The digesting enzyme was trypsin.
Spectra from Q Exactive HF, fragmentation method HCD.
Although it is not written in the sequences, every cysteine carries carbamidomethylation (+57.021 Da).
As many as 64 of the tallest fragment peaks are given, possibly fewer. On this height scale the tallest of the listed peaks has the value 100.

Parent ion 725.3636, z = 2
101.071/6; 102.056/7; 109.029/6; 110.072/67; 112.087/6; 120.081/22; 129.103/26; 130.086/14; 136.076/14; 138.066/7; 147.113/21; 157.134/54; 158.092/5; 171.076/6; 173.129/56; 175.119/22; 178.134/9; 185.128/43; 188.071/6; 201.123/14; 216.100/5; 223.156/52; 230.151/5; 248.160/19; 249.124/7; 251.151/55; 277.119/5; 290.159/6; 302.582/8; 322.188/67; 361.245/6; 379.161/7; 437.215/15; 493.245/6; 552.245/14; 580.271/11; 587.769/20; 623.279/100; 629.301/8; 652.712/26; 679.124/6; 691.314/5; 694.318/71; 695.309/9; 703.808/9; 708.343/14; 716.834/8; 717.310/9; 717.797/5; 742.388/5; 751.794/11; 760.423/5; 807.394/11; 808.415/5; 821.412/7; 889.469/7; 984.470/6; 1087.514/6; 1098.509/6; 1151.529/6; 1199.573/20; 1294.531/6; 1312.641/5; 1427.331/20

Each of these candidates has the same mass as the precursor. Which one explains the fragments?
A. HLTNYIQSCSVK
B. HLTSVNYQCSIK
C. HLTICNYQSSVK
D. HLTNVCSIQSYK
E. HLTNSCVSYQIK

A; HLTNYIQSCSVK. b and y ions matched: 12 for A, 6 for B, 5 for C, 6 for D and 6 for E.

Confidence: high, 99%
Labelled peaks:
147.113 → y1
493.245 → y4
580.271 → y5
708.343 → y6
821.412 → y7
984.470 → y8
1098.509 → y9
1199.573 → y10
1312.641 → y11
251.151 → b2
629.301 → b5
742.388 → b6
129.103 → y1-H2O
130.086 → y1-NH3
691.314 → y6-NH3
223.156 → a2
379.161 → int TNY
101.071 → imm(Q)
110.072 → imm(H)
136.076 → imm(Y)